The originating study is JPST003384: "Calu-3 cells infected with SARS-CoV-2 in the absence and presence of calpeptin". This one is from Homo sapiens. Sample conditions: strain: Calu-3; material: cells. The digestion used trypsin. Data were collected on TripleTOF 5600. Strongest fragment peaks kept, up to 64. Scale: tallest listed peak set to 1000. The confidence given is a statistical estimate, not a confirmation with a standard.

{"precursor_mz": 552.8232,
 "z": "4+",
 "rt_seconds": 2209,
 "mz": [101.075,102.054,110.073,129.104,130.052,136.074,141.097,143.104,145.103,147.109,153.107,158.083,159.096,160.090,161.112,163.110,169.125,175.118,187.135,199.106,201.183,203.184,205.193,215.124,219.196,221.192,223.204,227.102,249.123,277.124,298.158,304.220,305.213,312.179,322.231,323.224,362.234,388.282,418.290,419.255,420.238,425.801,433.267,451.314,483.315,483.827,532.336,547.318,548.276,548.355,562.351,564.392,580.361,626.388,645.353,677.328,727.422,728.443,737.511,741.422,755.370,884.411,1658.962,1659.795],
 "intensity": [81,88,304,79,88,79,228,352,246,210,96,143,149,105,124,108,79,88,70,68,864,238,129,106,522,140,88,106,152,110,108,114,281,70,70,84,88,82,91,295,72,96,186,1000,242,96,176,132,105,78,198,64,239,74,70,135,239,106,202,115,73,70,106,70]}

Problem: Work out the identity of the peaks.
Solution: y1 +K[iTRAQ8plex] at 451.314, y2 +E at 580.361, y3 +F at 727.422, b1 +[iTRAQ8plex]-K[iTRAQ8plex] at 737.511, b2++ +I at 425.801, b3++ +D at 483.315, b5++ +AS at 562.351, b6++ +Q at 626.388, b8++ +TE at 741.422, imm. E at 102.054, intact tag at 305.213

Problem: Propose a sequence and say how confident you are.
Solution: [iTRAQ8plex]-K[iTRAQ8plex]IDASQTEFEK[iTRAQ8plex]
Chance of being right: 99%
Alternative assignments: none in contention